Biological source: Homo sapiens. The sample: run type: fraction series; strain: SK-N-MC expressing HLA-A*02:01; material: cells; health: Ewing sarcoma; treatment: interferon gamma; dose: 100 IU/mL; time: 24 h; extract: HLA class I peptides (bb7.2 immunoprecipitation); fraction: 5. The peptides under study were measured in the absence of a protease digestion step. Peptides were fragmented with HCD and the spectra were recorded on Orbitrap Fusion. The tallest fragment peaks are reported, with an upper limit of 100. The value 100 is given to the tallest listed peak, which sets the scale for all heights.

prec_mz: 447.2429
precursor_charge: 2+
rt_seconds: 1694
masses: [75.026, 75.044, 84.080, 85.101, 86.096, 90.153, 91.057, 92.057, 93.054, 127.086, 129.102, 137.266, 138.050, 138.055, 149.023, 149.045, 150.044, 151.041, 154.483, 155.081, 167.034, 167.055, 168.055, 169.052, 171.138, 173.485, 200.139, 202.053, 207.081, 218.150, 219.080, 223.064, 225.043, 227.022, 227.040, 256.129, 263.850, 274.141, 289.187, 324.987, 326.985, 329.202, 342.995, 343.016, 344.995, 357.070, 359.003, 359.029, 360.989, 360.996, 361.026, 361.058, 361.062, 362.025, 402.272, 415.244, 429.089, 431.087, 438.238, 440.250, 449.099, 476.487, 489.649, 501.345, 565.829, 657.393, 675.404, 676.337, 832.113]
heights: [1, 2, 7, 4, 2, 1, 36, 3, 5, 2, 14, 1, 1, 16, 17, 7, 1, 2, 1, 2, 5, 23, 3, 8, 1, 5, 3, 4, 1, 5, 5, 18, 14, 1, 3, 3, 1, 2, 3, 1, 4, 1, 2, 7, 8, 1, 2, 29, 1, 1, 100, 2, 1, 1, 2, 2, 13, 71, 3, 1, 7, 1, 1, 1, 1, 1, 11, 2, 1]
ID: AM[Oxidation]SSVLAKA
ID confidence: 90%
PTMs: oxidation on M2
Error: +2.7 ppm
Bond coverage: 5 of 8
Protein match: Eukaryotic translation initiation factor 3 subunit A (EIF3A, Q14152)
Protein positions: 525-533
Organism: Homo sapiens
Stretches of unproven order: A1-M2, K8-A9
Marked peaks: 218.150 (y2), 289.187 (y3), 402.272 (y4), 501.345 (y5), 675.404 (y7), 219.080 (b2), 676.337 (b7), 200.139 (y2-H2O), 657.393 (y7-H2O), 329.202 (y7-H2O++), 155.081 (b2-CH4SO), 415.244 (precursor-CH4SO++), 438.238 (precursor-H2O++), 84.080 (immonium K-NH3), 86.096 (immonium L/I)